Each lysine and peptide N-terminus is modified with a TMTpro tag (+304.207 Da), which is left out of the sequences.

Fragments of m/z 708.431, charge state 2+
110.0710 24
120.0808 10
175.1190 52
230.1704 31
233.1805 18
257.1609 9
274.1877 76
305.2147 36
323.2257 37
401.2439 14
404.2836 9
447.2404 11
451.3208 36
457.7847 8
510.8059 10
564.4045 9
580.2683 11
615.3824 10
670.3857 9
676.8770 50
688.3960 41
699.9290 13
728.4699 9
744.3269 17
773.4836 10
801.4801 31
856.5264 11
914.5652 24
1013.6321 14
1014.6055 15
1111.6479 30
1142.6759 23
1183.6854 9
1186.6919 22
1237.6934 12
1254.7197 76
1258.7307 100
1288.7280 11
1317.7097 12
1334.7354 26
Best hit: PGTQLLVEVR
Conf.: 99%
Molecular formula: C57[13C]7H111N15[15N]2O18
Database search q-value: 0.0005
Protein's organism: Mus musculus
Residues whose order the peaks leave open: P1-T3
Fragment ions:
y1 175.1190
y2-17 257.1609
y2 274.1877
cleaved tag 305.2147
y5 615.3824
b4-18 670.3857
b4 688.3960
y6 728.4699
a5 773.4836
b5 801.4801
y7 856.5264
b6 914.5652
b7 1013.6321
b8 1142.6759

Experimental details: The sample is from Mus musculus. The protease here was trypsin. Spectra from Orbitrap Fusion Lumos.